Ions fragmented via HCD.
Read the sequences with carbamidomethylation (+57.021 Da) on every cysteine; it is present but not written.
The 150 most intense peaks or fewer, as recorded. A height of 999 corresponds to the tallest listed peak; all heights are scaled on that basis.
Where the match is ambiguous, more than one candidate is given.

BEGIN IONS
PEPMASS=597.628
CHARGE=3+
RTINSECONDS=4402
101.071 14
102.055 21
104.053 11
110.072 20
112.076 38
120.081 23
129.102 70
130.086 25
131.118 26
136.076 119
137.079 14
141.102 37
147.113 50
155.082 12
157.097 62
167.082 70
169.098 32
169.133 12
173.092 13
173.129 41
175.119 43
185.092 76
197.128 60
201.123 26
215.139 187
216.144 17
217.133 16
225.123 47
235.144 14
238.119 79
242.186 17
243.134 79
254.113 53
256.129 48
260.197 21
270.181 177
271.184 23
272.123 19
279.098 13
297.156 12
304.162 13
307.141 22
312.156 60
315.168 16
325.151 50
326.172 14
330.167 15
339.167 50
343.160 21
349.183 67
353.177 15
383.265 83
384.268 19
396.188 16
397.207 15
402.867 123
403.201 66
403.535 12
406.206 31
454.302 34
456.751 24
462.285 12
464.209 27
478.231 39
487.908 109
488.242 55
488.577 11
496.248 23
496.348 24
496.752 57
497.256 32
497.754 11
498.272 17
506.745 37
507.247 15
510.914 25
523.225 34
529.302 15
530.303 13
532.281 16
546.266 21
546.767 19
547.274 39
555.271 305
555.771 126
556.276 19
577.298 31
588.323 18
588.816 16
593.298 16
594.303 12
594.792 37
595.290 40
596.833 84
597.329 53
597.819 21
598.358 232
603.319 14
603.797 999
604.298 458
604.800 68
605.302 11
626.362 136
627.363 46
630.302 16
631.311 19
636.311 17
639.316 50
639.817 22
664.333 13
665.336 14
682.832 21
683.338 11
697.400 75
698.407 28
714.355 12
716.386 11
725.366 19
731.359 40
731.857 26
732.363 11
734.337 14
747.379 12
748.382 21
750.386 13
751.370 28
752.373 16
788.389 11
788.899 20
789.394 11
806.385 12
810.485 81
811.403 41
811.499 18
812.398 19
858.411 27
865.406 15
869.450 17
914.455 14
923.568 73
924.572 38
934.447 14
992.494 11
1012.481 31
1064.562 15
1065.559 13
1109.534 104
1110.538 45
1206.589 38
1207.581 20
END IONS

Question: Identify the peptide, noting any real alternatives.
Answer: ELSPSAPPGGSPHLDSSR, confident, 99%

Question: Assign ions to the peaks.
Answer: 102.055 = a1; 110.072 = immonium H; 141.102 = internal-AP-CO; 155.082 = internal-PG; 157.097 = internal-SP-CO; 167.082 = internal-SP-H2O; 169.098 = internal-AP; 173.129 = internal-LS-CO; 175.119 = y1; 185.092 = internal-SP; 201.123 = internal-LS; 215.139 = a2; 216.144 = a2 isotope; 225.123 = b2-H2O; 238.119 = internal-PSA-H2O; 243.134 = b2; 254.113 = internal-SPS-H2O; 256.129 = internal-PSA; 272.123 = internal-SPS; 312.156 = b3-H2O; 330.167 = b3; 343.160 = internal-SPSA; 349.183 = y3; 396.188 = internal-PPGGS; 406.206 = y7++; 464.209 = y4; 478.231 = y9++; 487.908 = y15+++; 488.242 = y15+++ isotope; 488.577 = y15+++ 2nd isotope; 506.745 = y10++; 507.247 = y10++ isotope; 546.266 = y11-H2O++; 546.767 = y11-H2O++ isotope; 555.271 = y11++; 555.771 = y11++ isotope; 556.276 = y11++ 2nd isotope; 577.298 = y5; 594.792 = y12-H2O++; 595.290 = y12-H2O++ isotope; 603.797 = y12++; 604.298 = y12++ isotope; 604.800 = y12++ 2nd isotope; 605.302 = y12++ 3rd isotope; 639.316 = y13++; 639.817 = y13++ isotope; 664.333 = b14++; 682.832 = y14++; 683.338 = y14++ isotope; 714.355 = y6; 731.359 = y15++; 731.857 = y15++ isotope; 732.363 = y15++ 2nd isotope; 811.403 = y7; 1012.481 = y10; 1109.534 = y11; 1110.538 = y11 isotope; 1206.589 = y12